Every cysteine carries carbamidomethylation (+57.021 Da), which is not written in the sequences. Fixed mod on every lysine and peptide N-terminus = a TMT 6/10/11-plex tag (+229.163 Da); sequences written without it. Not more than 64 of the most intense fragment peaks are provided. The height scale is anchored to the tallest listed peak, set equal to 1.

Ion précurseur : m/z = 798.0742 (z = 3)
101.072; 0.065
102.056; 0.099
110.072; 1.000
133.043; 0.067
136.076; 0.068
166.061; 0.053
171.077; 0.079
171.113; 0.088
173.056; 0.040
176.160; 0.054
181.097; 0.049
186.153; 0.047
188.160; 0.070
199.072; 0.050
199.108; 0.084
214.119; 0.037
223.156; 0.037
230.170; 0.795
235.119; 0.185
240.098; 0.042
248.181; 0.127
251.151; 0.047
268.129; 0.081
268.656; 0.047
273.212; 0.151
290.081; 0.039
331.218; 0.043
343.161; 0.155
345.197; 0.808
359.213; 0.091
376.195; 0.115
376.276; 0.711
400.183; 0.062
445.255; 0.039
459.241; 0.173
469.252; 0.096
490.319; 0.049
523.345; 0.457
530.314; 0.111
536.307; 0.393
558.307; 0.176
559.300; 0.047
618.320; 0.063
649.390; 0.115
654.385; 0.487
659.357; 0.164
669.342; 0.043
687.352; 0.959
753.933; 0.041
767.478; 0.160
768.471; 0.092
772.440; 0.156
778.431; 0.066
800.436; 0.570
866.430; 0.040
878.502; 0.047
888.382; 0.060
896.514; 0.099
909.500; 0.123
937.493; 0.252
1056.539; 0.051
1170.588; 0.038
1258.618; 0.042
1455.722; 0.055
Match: N(deam)NVEIHPTSNCEIMFK
Chance of being right: 0.98
Alternatives: none close
Molecular formula: C98[13C]8H168N24[15N]2O32S2 | Bonds covered: 12 of 15 | From protein: Titin (Ttn, A2ASS6) | Taxon: Mus musculus | Neutral mass: 2391.201 Da | Residues the ladder does not order: P7-S9, E12-I13
Annotation:
101.072; 0.065 unassigned
102.056; 0.099 imm(E)
110.072; 1.000 imm(H)
133.043; 0.067 imm(C(cam))
136.076; 0.068 unassigned
166.061; 0.053 unassigned
171.077; 0.079 unassigned
171.113; 0.088 PT-CO internal
173.056; 0.040 unassigned
176.160; 0.054 unassigned
181.097; 0.049 PT-H2O internal
186.153; 0.047 unassigned
188.160; 0.070 unassigned
199.072; 0.050 unassigned
199.108; 0.084 PT internal
214.119; 0.037 NV internal
223.156; 0.037 IH-CO internal
230.170; 0.795 whole tag
235.119; 0.185 HP internal
240.098; 0.042 unassigned
248.181; 0.127 unassigned
251.151; 0.047 IH internal
268.129; 0.081 unassigned
268.656; 0.047 unassigned
273.212; 0.151 unassigned
290.081; 0.039 CE internal
331.218; 0.043 unassigned
343.161; 0.155 NVE internal
345.197; 0.808 b1
359.213; 0.091 unassigned
376.195; 0.115 unassigned
376.276; 0.711 y1
400.183; 0.062 PTSN internal
445.255; 0.039 unassigned
459.241; 0.173 b2
469.252; 0.096 b6²⁺
490.319; 0.049 unassigned
523.345; 0.457 y2
530.314; 0.111 a3
536.307; 0.393 unassigned
558.307; 0.176 b3
559.300; 0.047 b8-H2O²⁺
618.320; 0.063 unassigned
649.390; 0.115 unassigned
654.385; 0.487 y3
659.357; 0.164 a4
669.342; 0.043 b4-H2O
687.352; 0.959 b4
753.933; 0.041 unassigned
767.478; 0.160 unassigned
768.471; 0.092 unassigned
772.440; 0.156 a5
778.431; 0.066 unassigned
800.436; 0.570 b5
866.430; 0.040 unassigned
878.502; 0.047 y5-H2O
888.382; 0.060 unassigned
896.514; 0.099 y5
909.500; 0.123 a6
937.493; 0.252 b6
1056.539; 0.051 y6
1170.588; 0.038 y7
1258.618; 0.042 unassigned
1455.722; 0.055 y10

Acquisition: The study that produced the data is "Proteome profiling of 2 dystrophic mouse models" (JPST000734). Origin (species): Mus musculus. Sample conditions: strain: C57BL/6 background; material: tibialis anterior muscle; health: mixed: healthy and Duchenne muscular dystrophy models; time: 16 weeks of age; multiplexed genotypes: wild type, mdx, mdx52 (3 mice each); fraction: IEF fraction 46. Enzyme: trypsin. Spectra were recorded on Q Exactive using HCD fragmentation.